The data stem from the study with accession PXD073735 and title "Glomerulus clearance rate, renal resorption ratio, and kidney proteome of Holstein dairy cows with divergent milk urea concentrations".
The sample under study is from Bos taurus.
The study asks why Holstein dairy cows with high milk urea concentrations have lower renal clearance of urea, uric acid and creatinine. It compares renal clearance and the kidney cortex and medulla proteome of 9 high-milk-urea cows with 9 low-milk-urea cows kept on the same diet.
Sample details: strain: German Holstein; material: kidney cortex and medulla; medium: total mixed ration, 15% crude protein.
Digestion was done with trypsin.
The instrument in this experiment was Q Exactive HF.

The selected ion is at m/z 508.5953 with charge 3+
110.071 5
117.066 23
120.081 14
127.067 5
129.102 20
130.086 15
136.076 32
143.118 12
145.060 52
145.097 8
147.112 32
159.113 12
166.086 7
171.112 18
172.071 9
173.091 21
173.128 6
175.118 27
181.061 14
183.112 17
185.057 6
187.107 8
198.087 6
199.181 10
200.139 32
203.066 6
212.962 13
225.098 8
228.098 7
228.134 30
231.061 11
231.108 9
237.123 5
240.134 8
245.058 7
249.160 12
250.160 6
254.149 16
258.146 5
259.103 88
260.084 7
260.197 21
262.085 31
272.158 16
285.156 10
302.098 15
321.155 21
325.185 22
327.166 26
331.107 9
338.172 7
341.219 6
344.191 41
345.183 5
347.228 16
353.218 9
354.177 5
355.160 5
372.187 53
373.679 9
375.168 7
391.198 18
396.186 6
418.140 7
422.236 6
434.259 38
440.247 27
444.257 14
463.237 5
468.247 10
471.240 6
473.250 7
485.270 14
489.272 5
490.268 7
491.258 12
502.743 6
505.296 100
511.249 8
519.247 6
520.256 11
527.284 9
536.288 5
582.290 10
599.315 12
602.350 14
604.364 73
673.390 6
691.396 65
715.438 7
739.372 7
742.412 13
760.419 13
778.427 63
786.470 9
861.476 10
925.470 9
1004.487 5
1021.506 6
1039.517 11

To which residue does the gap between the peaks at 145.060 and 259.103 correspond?
It works out to 114.043, which fits asparagine (N) (residue mass 114.043).

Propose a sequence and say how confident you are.
1. SGNIINM(+15.99)SSVASSIK | 99%

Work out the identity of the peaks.
117.066 [a2]; 129.102 [y1-H2O]; 130.086 [y1-NH3]; 143.118 [internal VA-CO]; 145.060 [b2]; 147.112 [y1]; 159.113 [internal SV-CO]; 171.112 [internal VA]; 172.071 [internal GN]; 187.107 [internal SV]; 200.139 [internal NI-CO]; 228.134 [internal NI]; 231.108 [a3]; 240.134 [internal SVA-H2O]; 258.146 [internal SVA]; 259.103 [b3]; 260.197 [y2]; 262.085 [internal NM(+15.99)]; 285.156 [internal GNI]; 341.219 [internal NII]; 344.191 [a4]; 347.228 [y3]; 354.177 [b4-H2O]; 355.160 [b4-NH3]; 372.187 [b4]; 375.168 [internal INM(+15.99)]; 434.259 [y4]; 463.237 [y9++]; 468.247 [b5-NH3]; 485.270 [b5]; 505.296 [y5]; 511.249 [y10-H2O++]; 520.256 [y10++]; 582.290 [b6-NH3]; 599.315 [b6]; 604.364 [y6]; 673.390 [y7-H2O]; 691.396 [y7]; 760.419 [y8-H2O]; 778.427 [y8]; 925.470 [y9]

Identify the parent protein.
Dehydrogenase/reductase SDR family member 6 (BDH2, Q3T046), residues 125 to 139.

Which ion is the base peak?
Peak m/z 505.296 -> y5: the last 5 residues (ASSIK), charge 1+.

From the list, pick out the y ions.
y1, y2, y3, y4, y5, y6, y7, y8, y9 and y10.

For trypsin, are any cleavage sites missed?
The peptide contains none.